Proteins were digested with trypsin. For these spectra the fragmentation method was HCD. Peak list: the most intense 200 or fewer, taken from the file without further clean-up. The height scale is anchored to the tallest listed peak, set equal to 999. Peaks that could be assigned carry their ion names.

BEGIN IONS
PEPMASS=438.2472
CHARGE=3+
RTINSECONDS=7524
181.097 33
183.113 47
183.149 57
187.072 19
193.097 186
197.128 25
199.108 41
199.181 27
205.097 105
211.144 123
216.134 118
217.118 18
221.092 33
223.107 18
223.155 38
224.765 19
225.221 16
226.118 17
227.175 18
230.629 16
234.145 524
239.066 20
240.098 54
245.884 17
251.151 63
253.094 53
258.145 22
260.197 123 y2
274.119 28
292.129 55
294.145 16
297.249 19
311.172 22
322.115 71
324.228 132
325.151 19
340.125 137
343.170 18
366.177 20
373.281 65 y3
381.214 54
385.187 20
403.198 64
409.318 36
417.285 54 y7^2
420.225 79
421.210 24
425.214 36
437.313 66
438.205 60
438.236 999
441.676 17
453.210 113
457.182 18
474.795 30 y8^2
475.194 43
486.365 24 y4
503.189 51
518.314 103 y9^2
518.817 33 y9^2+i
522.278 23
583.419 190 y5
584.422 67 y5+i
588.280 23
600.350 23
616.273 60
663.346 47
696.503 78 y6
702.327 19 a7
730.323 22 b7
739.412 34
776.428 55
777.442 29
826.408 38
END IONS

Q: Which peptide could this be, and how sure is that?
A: GGYSDHLPLLLK (confident, 99%)

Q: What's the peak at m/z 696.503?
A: m/z 696.503 is labelled y6, which refers to the last 6 residues (LPLLLK), charge 1+.

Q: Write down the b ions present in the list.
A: b7.